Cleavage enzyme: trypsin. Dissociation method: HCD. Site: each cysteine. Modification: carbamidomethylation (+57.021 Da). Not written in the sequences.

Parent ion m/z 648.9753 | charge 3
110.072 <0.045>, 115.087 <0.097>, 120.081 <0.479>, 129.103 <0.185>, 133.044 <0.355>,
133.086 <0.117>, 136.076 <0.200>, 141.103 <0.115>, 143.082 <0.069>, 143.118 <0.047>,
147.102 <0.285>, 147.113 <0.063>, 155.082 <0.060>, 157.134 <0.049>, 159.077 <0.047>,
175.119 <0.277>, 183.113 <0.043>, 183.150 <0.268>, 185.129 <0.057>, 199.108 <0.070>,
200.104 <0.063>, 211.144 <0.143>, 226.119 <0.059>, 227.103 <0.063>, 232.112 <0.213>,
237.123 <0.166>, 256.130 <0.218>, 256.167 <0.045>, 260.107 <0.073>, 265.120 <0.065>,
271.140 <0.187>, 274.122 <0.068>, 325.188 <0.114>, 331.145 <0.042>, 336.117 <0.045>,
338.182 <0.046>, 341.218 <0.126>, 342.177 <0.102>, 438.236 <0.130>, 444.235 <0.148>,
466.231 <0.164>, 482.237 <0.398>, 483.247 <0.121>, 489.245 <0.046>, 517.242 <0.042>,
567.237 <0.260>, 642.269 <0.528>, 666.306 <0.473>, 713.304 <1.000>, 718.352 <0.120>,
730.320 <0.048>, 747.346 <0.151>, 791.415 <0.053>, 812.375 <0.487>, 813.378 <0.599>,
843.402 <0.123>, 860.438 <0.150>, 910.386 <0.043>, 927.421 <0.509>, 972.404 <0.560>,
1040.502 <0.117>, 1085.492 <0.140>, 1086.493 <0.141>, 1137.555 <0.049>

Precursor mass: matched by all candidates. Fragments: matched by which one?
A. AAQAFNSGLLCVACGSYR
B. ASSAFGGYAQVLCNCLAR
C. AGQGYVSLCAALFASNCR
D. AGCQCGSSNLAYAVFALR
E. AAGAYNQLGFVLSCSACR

A (AAQAFNSGLLCVACGSYR).

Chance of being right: 99%
Labelled peaks: 115.09 a2+ | 120.08 immonium F | 133.04 immonium C(cam) | 136.08 immonium Y | 143.08 b2+ | 175.12 y1+ | 200.10 int AQ | 232.11 int CV-CO | 260.11 int CV | 271.14 b3+ | 274.12 int LC | 331.15 int CVA | 338.18 y2+ | 342.18 b4+ | 482.24 y4+ | 489.25 b5+ | 642.27 y5+ | 713.30 y6+ | 730.32 b8-NH3+ | 747.35 b8+ | 812.38 y7+ | 843.40 b9-NH3+ | 860.44 b9+ | 972.40 y8+ | 1085.49 y9+ | 1086.49 y9+ iso1